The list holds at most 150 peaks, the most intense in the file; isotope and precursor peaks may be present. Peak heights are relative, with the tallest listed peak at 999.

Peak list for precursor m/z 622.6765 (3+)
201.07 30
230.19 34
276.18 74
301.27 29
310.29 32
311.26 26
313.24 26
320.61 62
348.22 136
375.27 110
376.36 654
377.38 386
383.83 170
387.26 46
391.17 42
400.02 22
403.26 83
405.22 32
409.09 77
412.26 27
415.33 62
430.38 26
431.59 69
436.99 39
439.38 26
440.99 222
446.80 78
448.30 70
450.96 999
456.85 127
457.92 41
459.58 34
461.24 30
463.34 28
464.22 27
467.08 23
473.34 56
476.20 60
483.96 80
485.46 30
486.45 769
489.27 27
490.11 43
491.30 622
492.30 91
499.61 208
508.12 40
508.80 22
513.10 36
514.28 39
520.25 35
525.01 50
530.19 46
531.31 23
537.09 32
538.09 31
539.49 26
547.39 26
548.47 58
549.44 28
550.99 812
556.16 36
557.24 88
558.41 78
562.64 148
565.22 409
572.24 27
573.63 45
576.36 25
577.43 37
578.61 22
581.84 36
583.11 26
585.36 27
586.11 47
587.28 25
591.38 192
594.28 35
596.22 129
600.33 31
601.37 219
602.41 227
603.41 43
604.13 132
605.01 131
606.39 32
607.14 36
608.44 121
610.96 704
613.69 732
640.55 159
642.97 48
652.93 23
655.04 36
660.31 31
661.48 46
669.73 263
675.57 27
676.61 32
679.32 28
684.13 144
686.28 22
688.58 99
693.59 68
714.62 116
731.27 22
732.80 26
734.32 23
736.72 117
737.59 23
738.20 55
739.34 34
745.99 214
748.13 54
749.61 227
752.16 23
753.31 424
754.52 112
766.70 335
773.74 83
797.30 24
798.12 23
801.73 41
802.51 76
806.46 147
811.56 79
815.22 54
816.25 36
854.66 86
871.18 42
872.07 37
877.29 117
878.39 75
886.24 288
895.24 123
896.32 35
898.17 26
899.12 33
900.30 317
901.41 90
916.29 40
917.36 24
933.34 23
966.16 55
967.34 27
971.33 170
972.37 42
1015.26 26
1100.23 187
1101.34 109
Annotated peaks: 376.36: y1, 383.83: y4^2, 450.96: b6^2, 483.96: y6^2, 486.45: b7^2, 491.30: y2, 492.30: y2 iso1, 550.99: b8^2, 557.24: y7^2, 601.37: y3-H2O, 613.69: y8^2, 688.58: b10^2, 745.99: b11^2, 753.31: b5, 895.24: y5, 896.32: y5 iso1, 900.30: b6, 901.41: b6 iso1, 971.33: b7, 972.37: b7 iso1
Interpretation: [TMT6plex]-ANPQLFAEFQDK[TMT6plex], very high
Backbone bonds with an ion: 7 of 11
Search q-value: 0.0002
Source protein: Sal-like protein 4 (SALL4, Q9UJQ4)
Observed mass: 1865.008 Da

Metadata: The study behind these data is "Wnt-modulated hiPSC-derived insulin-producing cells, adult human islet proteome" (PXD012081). The sample under study is from Homo sapiens. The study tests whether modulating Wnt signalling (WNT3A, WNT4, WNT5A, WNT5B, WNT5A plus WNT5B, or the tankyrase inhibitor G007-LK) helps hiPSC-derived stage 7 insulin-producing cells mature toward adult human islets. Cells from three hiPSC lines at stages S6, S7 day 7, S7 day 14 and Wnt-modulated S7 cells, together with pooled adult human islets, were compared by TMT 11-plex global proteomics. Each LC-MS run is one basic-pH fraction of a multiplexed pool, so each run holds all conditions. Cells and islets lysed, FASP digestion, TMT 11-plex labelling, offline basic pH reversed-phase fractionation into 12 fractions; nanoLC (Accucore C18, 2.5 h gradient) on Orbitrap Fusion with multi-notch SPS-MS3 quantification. Sample details: run type: fraction series; material: hiPSC-derived pancreatic endocrine cells and adult pancreatic islets (mixed in TMT pool); extract: basic pH reversed-phase peptide fraction. Proteins were subjected to digestion with trypsin. Spectra from Orbitrap Fusion, fragmentation method CID. Expect fragment mass errors of up to 0.5 m/z.